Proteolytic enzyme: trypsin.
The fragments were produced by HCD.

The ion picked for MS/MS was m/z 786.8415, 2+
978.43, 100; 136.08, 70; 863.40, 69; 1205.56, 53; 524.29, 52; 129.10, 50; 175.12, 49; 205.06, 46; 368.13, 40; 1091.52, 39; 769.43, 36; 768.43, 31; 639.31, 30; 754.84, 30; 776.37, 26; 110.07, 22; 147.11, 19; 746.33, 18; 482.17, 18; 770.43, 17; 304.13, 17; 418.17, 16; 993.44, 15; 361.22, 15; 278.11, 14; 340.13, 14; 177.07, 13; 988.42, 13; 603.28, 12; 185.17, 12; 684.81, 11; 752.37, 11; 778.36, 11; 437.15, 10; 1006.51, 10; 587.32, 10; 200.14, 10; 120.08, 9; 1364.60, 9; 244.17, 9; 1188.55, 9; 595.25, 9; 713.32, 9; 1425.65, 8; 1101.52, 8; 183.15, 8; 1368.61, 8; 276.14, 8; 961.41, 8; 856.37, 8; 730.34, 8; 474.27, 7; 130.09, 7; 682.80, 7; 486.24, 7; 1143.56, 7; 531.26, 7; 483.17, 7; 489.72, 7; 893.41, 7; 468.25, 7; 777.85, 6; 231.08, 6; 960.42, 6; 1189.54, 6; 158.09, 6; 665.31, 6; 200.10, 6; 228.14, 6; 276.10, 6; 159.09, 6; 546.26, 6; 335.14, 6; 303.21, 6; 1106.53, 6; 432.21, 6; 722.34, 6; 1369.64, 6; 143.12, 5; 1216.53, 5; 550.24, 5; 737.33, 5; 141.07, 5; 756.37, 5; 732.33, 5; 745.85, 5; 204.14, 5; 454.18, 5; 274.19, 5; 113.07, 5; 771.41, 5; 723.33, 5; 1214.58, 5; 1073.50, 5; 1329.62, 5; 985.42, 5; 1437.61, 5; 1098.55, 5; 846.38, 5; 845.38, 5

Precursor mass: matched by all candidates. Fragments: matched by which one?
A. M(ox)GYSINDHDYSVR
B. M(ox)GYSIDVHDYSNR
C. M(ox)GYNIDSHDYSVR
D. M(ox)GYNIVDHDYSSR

C, sequence M(ox)GYNIDSHDYSVR. Compare the matched b and y ions: 14 for A, 9 for B, 22 for C and 15 for D.

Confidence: secure
What each peak is: H immonium at 110.07, Y immonium at 136.08, b2-CH4SO+ at 141.07, y1-NH3+ at 158.09, y1+ at 175.12, a2+ at 177.07, int. NI-CO at 200.14, b2+ at 205.06, int. NI at 228.14, y2+ at 274.19, int. YN at 278.11, b3-CH4SO+ at 304.13, int. GYN at 335.14, a3+ at 340.13, y3+ at 361.22, b3+ at 368.13, b4-CH4SO+ at 418.17, y7++ at 432.21, a4+ at 454.18, b4+ at 482.17, y8++ at 489.72, y4+ at 524.29, b5-CH4SO+ at 531.26, y9++ at 546.26, b5+ at 595.25, y10++ at 603.28, y5+ at 639.31, y11++ at 684.81, y12++ at 713.32, precursor-CH4SO++ at 754.84, y6+ at 776.37, y7-H2O+ at 845.38, y7-NH3+ at 846.38, y7+ at 863.40, y8-H2O+ at 960.42, y8-NH3+ at 961.41, y8+ at 978.43, y9-H2O+ at 1073.50, y9+ at 1091.52, y10+ at 1205.56, y11+ at 1368.61, y12+ at 1425.65